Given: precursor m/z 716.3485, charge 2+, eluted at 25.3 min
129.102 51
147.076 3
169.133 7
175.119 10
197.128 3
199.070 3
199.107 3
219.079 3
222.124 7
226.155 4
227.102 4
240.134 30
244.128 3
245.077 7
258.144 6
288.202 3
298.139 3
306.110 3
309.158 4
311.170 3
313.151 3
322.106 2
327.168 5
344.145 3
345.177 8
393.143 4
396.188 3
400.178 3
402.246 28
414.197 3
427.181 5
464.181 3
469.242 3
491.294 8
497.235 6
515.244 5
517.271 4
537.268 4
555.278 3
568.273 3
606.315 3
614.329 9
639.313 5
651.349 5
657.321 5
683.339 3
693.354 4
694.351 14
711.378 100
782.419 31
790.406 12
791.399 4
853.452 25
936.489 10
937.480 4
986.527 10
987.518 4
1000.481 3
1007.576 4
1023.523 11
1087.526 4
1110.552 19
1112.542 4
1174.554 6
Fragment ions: y1 +R at 175.119, y2 +L at 288.202, y3 +N at 402.246, y4 +D at 517.271, y5 +P at 614.329, y6 +P at 711.378, y7 +A at 782.419, y8 +A at 853.452, y9 +M(ox) at 1000.481, y10 +S at 1087.526, y11 +S at 1174.554, b2 +EK at 258.144, b3 +S at 345.177, y6-NH3 at 694.351, y9-CH4SO at 936.489, y10-CH4SO at 1023.523, y11-CH4SO at 1110.552, b2-H2O at 240.134, b3-H2O at 327.168, b4-H2O at 414.197, b5-CH4SO at 515.244, b7-CH4SO at 657.321, int. M(ox)A at 219.079, int. SM(ox)A at 306.110, int. SSM(ox) at 322.106, int. SSM(ox)A at 393.143, int. PPDNL at 537.268
Candidates, best first:
- EKSSM(ox)AAPPDNLR (confidence 0.99)
Mods: oxidation on M5 | Molecular formula: C58H98N18O22S | Theoretical neutral mass: 1430.6824 Da | Precursor error: +0.0 ppm | Bonds covered: 11 of 12 | Order not fixed by the main ion series: E1-K2

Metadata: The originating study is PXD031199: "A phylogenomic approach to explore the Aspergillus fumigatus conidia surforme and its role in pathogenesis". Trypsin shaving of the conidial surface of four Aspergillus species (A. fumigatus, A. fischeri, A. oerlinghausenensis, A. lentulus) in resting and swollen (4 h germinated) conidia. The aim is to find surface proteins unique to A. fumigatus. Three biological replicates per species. Experimental condition: material: conidial surface peptides (trypsin shaving); medium: potato dextrose agar. Digested with trypsin. Acquired on Q Exactive HF.